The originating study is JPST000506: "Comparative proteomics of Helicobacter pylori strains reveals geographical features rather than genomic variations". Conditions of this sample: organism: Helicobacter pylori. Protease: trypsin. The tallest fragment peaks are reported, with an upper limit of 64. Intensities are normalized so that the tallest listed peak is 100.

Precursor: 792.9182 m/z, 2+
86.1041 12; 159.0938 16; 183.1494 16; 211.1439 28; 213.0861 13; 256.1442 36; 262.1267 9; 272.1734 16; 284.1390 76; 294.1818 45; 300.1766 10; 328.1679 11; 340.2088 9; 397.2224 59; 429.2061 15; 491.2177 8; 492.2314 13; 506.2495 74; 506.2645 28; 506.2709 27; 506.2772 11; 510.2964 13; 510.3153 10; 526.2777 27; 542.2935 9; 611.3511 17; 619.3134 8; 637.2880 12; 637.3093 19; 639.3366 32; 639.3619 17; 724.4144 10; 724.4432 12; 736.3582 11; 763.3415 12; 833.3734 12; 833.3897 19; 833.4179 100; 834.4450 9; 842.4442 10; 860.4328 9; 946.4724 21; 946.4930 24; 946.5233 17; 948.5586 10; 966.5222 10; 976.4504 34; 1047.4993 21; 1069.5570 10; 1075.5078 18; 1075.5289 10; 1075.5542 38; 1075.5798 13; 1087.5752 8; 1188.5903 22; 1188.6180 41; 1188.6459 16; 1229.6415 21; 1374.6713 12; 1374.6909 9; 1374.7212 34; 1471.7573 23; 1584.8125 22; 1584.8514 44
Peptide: IPWIELPVMPDFK (high)
Chemical formula: C78H117N15O18S; Calculated monoisotopic mass: 1583.8422 Da; Precursor mass error: -12.8 ppm; Intensity explained: 40%; Bonds covered: 10 of 12; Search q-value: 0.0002; From protein: Signal peptidase I (lepB, O25300); Residues: 63-75; Measured neutral mass: 1583.822 Da; Stretches of unproven order: P10-D11, F12-K13
Interpreted peaks:
159.0938,imm W
183.1494,a2
211.1439,b2
294.1818,y2
328.1679,PVM internal
397.2224,b3
506.2645,y4
510.3153,b4
637.3093,y5
639.3619,b5
736.3582,y6
833.4179,y7
946.4930,y8
948.5586,b8
1075.5542,y9
1188.6459,y10
1374.7212,y11
1471.7573,y12
1584.8514,precursor